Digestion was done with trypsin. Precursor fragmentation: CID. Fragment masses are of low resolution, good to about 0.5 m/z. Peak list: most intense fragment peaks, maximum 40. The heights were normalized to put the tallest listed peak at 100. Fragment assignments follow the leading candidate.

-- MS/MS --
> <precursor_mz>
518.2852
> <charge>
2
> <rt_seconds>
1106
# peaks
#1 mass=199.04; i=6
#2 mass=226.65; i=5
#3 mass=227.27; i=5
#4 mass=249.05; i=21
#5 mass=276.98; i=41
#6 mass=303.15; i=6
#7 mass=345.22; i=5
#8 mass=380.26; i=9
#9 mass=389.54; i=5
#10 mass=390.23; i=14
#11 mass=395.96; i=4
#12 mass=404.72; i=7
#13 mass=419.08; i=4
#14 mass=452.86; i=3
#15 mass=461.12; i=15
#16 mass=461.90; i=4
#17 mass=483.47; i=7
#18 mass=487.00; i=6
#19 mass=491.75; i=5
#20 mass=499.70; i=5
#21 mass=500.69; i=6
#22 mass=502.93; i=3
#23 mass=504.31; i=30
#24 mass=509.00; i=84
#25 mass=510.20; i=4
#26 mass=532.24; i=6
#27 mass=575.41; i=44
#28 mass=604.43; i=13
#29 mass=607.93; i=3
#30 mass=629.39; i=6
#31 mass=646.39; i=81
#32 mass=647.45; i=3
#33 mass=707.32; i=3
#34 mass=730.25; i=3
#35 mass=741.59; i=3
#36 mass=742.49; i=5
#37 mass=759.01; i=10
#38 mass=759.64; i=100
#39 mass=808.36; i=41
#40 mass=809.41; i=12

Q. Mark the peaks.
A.
- 303.15: y3 +GAR
- 504.31: y5 +NS
- 575.41: y6 +A
- 759.64: y8 +IA
- 380.26: y8^2+
- 276.98: b2 +LY
- 461.12: b4 +IA
- 532.24: b5 +A
- 742.49: y8-17
- 249.05: a2
- 390.23: y4 or b3
- 646.39: y7 or b6
- 509.00: prec-18^2+

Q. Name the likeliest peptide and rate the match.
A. LYIAANSGAR (99%)

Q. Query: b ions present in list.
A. b2, b4 and b5.

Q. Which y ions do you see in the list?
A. y3, y5, y6 and y8.

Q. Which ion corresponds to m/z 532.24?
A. It is b5 at m/z 532.24: the first 5 residues (LYIAA), charge 1+.